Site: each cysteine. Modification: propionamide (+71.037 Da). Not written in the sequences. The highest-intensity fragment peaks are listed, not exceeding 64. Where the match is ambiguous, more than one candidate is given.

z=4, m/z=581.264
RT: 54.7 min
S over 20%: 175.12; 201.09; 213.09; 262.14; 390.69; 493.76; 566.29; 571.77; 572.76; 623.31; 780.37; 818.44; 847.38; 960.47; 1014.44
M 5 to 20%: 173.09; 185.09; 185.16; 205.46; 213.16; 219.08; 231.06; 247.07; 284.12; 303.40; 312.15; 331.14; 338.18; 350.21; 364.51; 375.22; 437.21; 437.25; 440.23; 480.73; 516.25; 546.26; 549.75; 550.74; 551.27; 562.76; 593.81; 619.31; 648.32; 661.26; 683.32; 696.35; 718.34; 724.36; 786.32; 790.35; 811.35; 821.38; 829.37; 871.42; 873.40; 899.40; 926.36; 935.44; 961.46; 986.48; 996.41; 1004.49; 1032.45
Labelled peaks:
  175.12 y1
  312.15 int(PDV)
  364.51 y10+++
  390.69 y7++
  440.23 y8++
  546.26 y10++
  593.81 y11-H2O++
  683.32 y6
  780.37 y7
  811.35 b7-H2O
  829.37 b7
  926.36 b8-H2O
Match: EDETKPEDCIPDVPGNEHAR (prob. 0.90)
Mods: only the fixed ones
Formula: C95H148N28O38S
Calculated mass: 2321.0230 Da
Backbone bonds with an ion: 6 of 19
Protein: Retinitis pigmentosa 9 protein (RP9, Q8TA86)
Residues: 62-81
Neutral mass: 2321.027 Da
Order taken from the database: E1-E7, D8-I10, P11-D12, G15-A19

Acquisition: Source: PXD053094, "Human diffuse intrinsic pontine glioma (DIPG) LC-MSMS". Species sampled: Homo sapiens. Experimental condition: material: anti-Flag immunoprecipitate from whole-cell lysate; extract: Flag affinity pull-down, SDS-PAGE gel bands. Protein digestion was performed with trypsin. Instrument used: Q Exactive HF. Fragmentation used: HCD.